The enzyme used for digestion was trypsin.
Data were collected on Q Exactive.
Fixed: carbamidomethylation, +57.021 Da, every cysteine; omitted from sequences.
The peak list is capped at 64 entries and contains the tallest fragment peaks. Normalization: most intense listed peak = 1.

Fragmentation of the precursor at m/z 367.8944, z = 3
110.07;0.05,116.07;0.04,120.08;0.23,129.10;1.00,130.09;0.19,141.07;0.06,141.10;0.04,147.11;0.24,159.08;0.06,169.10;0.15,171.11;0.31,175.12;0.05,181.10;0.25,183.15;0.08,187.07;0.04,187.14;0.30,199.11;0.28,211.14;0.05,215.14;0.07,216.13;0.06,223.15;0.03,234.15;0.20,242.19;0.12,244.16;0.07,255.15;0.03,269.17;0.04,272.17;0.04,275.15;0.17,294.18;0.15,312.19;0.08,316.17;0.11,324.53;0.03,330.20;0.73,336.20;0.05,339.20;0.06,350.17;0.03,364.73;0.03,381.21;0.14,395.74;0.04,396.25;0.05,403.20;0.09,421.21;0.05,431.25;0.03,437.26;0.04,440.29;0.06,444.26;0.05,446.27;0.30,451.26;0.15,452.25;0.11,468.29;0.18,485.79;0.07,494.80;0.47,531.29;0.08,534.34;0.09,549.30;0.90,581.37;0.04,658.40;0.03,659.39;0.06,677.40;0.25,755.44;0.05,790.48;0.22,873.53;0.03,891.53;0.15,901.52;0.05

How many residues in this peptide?
Number of residues: 10.

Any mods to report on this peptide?
Negative.

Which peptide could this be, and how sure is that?
IPTLKPAFSK
Confidence in the match: almost certain, 99%

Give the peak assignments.
120.08 -> imm F, 129.10 -> y1-H2O, 130.09 -> y1-NH3, 141.10 -> internal-PA-CO, 147.11 -> y1, 169.10 -> internal-PA, 171.11 -> internal-PT-CO, 181.10 -> internal-PT-H2O, 183.15 -> a2, 187.14 -> internal-TL-CO, 199.11 -> internal-PT, 211.14 -> b2, 215.14 -> internal-TL, 216.13 -> y2-H2O, 234.15 -> y2, 242.19 -> internal-LK, 275.15 -> y5 2+, 294.18 -> b3-H2O, 312.19 -> b3, 316.17 -> internal-PAF, 330.20 -> y6-H2O 2+, 339.20 -> y6 2+, 381.21 -> y3, 395.74 -> y7 2+, 403.20 -> internal-PAFS, 437.26 -> y8-H2O 2+, 440.29 -> internal-PTLK, 444.26 -> internal-KPAF, 446.27 -> y8 2+, 452.25 -> y4, 485.79 -> y9-H2O 2+, 494.80 -> y9 2+, 531.29 -> y5-H2O, 549.30 -> y5, 659.39 -> y6-H2O, 677.40 -> y6, 790.48 -> y7, 873.53 -> y8-H2O, 891.53 -> y8

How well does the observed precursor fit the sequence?
The theoretical value, m/z 367.8937, yields a relative error of +1.8 ppm.

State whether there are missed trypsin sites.
None were missed.

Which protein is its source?
Acetyl-CoA C-acetyltransferase family protein (C7S16_3162, A0AAW9D6E5, Burkholderia thailandensis), residues 233 to 242.